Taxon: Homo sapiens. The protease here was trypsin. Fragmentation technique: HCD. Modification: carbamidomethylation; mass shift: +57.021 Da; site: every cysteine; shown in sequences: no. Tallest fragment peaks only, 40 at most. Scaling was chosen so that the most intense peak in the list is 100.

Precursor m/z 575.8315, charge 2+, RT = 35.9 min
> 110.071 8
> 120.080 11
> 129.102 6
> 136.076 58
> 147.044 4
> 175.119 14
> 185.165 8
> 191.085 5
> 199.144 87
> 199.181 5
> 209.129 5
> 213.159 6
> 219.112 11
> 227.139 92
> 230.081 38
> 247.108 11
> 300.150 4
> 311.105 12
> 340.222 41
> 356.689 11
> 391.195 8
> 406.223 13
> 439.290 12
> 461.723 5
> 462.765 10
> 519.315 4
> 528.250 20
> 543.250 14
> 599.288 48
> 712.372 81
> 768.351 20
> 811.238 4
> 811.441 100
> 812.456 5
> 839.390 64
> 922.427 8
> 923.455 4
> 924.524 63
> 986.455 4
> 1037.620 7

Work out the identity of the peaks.
110.071 -> Imm-H | 175.119 -> y1 | 185.165 -> int IV-CO | 199.144 -> a2 | 209.129 -> b2-H2O | 213.159 -> int IV | 227.139 -> b2 | 300.150 -> y5^2 | 340.222 -> b3 | 356.689 -> y6^2 | 391.195 -> y3 | 406.223 -> y7^2 | 439.290 -> b4 | 462.765 -> y8^2 | 519.315 -> y9^2 | 528.250 -> y4 | 599.288 -> y5 | 712.372 -> y6 | 811.441 -> y7 | 924.524 -> y8 | 1037.620 -> y9

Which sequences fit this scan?
  (+42.01)-ALIVLAHSER (99%)

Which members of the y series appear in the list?
y1, y3, y4, y5, y6, y7, y8 and y9.

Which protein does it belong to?
NAD(P)H dehydrogenase [quinone] 1 (NQO1, P15559), residues 6 to 15.

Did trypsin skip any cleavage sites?
Zero.